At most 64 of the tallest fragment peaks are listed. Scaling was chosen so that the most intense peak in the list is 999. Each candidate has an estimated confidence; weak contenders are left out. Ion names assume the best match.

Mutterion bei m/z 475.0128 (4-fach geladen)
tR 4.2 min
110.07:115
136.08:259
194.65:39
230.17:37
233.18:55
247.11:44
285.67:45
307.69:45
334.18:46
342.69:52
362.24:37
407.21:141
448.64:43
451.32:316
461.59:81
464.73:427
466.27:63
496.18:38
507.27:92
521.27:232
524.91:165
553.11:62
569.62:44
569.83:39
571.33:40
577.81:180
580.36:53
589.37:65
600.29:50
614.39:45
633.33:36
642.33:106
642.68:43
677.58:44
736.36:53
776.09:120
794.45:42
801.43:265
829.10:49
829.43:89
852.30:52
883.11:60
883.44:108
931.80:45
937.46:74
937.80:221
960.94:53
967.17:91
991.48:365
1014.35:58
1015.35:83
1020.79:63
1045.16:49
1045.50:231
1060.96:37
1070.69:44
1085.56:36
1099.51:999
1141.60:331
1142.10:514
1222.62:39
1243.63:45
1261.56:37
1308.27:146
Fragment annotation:
| m/z | ion |
|---|---|
| 451.32 | y1 |
| 614.39 | y2 |
| 307.69 | y2++ |
| 285.67 | b2++ |
| 342.69 | b3++ |
| 407.21 | b4++ |
| 464.73 | b5++ |
| 521.27 | b6++ |
| 577.81 | b7++ |
| 642.33 | b8++ |
| 334.18 | b3-NH3++ |
| 496.18 | int. HNED |
| 110.07 | imm(H) |
| 136.08 | imm(Y) |
Ranking:
1. (+304.21)-QHNEDILEYK(+304.21) (99%)
Modifications: a TMTpro tag on the N-terminus and a TMTpro tag on K10
Calculated mass: 1896.0238 Da
Mass error: -0.9 ppm
Matched intensity: 27%
Cleavages seen: 8 of 9
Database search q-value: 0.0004
Taxon: Homo sapiens
Neutral mass: 1896.022 Da

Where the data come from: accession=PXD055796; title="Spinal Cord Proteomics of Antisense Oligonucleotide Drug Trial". Organism of origin: Homo sapiens. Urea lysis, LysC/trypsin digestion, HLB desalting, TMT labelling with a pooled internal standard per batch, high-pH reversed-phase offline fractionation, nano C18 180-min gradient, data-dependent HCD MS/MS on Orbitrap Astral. Sample conditions: run type: fraction series; material: spinal cord tissue; extract: high-pH reversed-phase peptide fraction; fraction: 55. Enzyme used for proteolysis: trypsin. Precursors were fragmented using HCD; instrument: Orbitrap Astral.